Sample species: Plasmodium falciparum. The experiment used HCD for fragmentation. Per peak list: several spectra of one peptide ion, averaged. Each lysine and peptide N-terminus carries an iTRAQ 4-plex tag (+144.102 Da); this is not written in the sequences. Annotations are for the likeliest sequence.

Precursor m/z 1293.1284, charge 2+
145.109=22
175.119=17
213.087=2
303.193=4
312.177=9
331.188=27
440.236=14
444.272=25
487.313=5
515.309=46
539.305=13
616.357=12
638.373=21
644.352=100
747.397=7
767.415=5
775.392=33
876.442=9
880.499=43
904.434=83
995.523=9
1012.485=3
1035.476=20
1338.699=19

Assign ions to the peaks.
whole tag	145.11
y1	175.12
internal-PD	213.09
a1	303.19
y2	312.18
b1	331.19
y3	440.24
b2	444.27
a3	487.31
b3	515.31
y4	539.31
a4	616.36
y5	638.37
b4	644.35
a5	747.40
y6	767.42
b5	775.39
a6	876.44
y7	880.50
b6	904.43
y8	995.52
b7	1035.48
y11	1338.70

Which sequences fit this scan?
WLAEMEMPDTLEDLEVVQHR
Confidence: 99%

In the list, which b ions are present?
b1, b2, b3, b4, b5, b6 and b7.

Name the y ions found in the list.
y1, y2, y3, y4, y5, y6, y7, y8 and y11.

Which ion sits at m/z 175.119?
At m/z 175.119: y1, corresponding to the last residue (R), charge 1+.